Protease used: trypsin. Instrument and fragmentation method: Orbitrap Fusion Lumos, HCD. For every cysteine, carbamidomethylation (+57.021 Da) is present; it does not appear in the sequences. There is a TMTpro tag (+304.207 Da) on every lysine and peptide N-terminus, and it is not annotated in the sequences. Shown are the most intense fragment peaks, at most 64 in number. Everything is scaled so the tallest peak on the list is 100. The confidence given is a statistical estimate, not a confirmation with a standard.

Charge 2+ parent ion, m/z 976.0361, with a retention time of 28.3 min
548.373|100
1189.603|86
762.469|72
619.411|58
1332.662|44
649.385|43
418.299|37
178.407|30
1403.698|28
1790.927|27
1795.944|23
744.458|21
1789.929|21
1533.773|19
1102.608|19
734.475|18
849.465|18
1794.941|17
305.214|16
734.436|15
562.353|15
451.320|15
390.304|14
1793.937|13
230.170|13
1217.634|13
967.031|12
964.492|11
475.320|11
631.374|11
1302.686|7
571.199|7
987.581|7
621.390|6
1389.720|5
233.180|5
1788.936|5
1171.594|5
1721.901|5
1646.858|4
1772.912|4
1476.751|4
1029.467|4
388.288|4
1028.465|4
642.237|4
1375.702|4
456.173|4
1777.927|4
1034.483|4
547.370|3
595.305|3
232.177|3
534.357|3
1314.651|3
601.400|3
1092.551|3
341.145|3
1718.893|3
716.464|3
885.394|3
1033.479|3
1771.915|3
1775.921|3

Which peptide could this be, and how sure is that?
IGSSLPQDDDAPK (0.99)

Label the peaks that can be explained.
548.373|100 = y2+
1189.603|86 = y8+
762.469|72 = b5+
619.411|58 = y3+
1332.662|44 = b10+
649.385|43 = b4+
418.299|37 = b1+
178.407|30 = n/a
1403.698|28 = b11+
1790.927|27 = n/a
1795.944|23 = n/a
744.458|21 = b5-H2O+
1789.929|21 = n/a
1533.773|19 = y12+
1102.608|19 = b8+
734.475|18 = a5+
849.465|18 = y5+
1794.941|17 = n/a
305.214|16 = cleaved tag
734.436|15 = y4+
562.353|15 = b3+
451.320|15 = y1+
390.304|14 = a1+
1793.937|13 = n/a
230.170|13 = n/a
1217.634|13 = b9+
967.031|12 = prec-H2O++
964.492|11 = y6+
475.320|11 = b2+
631.374|11 = b4-H2O+
1302.686|7 = y9+
571.199|7 = int. PQDDD
987.581|7 = b7+
621.390|6 = a4+
1389.720|5 = y10+
233.180|5 = n/a
1788.936|5 = n/a
1171.594|5 = y8-H2O+
1721.901|5 = n/a
1646.858|4 = n/a
1772.912|4 = n/a
1476.751|4 = y11+
1029.467|4 = n/a
388.288|4 = n/a
1028.465|4 = n/a
642.237|4 = int. PQDDDA
1375.702|4 = a11+
456.173|4 = int. PQDD
1777.927|4 = n/a
1034.483|4 = n/a
547.370|3 = n/a
595.305|3 = y8++
232.177|3 = n/a
534.357|3 = a3+
1314.651|3 = b10-H2O+
601.400|3 = y3-H2O+
1092.551|3 = y7+
341.145|3 = int. PQD
1718.893|3 = n/a
716.464|3 = n/a
885.394|3 = n/a
1033.479|3 = n/a
1771.915|3 = n/a
1775.921|3 = n/a